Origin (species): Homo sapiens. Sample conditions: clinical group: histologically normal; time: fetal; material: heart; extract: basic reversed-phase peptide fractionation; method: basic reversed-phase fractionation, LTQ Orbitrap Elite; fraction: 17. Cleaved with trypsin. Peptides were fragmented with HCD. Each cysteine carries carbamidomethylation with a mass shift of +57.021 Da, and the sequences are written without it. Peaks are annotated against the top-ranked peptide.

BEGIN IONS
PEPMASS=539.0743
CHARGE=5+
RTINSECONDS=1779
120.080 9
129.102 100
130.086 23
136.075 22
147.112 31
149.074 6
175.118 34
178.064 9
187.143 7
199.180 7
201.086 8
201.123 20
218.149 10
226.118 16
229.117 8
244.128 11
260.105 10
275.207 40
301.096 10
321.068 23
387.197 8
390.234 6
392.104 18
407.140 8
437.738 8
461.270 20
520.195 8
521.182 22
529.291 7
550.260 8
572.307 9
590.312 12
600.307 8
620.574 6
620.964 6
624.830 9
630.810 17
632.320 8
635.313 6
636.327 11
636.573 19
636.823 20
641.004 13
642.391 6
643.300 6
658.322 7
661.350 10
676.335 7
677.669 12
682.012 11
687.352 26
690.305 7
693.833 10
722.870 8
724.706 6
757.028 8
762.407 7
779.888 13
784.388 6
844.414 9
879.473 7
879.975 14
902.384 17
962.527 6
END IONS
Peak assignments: y1-H2O at 129.102, y1-NH3 at 130.086, y1 at 147.112, b2 at 260.105, y2 at 275.207, y3 at 390.234, b3 at 407.140, y4 at 461.270, y5-H2O at 572.307, y5 at 590.312, y11 2+ at 630.810, y6 at 661.350, b17 3+ at 677.669, y18 3+ at 682.012, y12 2+ at 687.352, y13 2+ at 722.870, y19 3+ at 724.706, y20 3+ at 762.407, y14 2+ at 779.888, y15 2+ at 844.414
Best candidate: MQM[+15.9949]LKLDKENALDRAEQAEADKK 45%; else MQM[+15.9949]LKLDKENAIDRAEQAEADKK 45%
Leucine and isoleucine cannot be told apart here.